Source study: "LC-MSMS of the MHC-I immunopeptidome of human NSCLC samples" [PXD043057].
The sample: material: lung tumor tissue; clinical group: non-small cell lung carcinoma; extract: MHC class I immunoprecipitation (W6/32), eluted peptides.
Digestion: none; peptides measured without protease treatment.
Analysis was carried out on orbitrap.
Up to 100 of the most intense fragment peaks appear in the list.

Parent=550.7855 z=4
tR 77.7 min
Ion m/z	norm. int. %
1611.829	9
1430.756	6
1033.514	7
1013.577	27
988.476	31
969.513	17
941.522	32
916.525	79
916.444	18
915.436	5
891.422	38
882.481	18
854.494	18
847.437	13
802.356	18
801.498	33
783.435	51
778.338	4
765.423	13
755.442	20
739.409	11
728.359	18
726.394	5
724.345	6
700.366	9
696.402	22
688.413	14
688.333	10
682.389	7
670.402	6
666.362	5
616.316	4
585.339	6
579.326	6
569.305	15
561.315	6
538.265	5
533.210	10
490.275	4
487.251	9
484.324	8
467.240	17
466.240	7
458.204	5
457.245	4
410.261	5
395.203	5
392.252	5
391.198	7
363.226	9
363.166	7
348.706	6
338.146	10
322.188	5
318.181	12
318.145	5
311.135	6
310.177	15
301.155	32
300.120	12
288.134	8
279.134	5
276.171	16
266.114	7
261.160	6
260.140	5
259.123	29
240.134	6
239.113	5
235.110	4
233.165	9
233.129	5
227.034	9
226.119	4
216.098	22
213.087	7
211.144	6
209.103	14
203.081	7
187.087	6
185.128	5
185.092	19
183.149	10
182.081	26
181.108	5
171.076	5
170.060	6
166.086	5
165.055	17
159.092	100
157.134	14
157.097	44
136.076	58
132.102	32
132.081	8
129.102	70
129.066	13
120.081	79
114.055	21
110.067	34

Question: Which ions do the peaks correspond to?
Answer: 182.08 -> y1 +Y; 310.18 -> y2 +K; 457.25 -> y3 +F; 585.34 -> y4 +K; 700.37 -> y5 +D; 847.44 -> y6 +F; 1033.51 -> y7 +W; 1611.83 -> y12; 114.06 -> b1 +[Acetyl]-A; 311.14 -> b3-H2O; 458.20 -> b4-H2O; 301.16 -> a3; 322.19 -> internal LAH; 338.15 -> internal AHE; 363.17 -> internal TNF; 391.20 -> internal FDK; 395.20 -> internal HEK; 466.24 -> internal AHEK; 538.27 -> internal FDKF; 120.08 -> imm. F; 136.08 -> imm. Y; 159.09 -> imm. W

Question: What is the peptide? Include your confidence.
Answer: [Acetyl]-ATNFLAHEKIWFDKFKY
Conf.: 99%
Alternative assignments: none
Probable second peptide in the scan: SPDLRLTWL, 2+, precursor 550.81. Ions: 132.10 -> y1; 185.09 -> b2; 300.12 -> b3; 318.18 -> y2; 569.31 -> b5; 682.39 -> b6; 688.41 -> y5; 783.44 -> b7; 801.50 -> y6; 916.53 -> y7; 969.51 -> b8; 1013.58 -> y8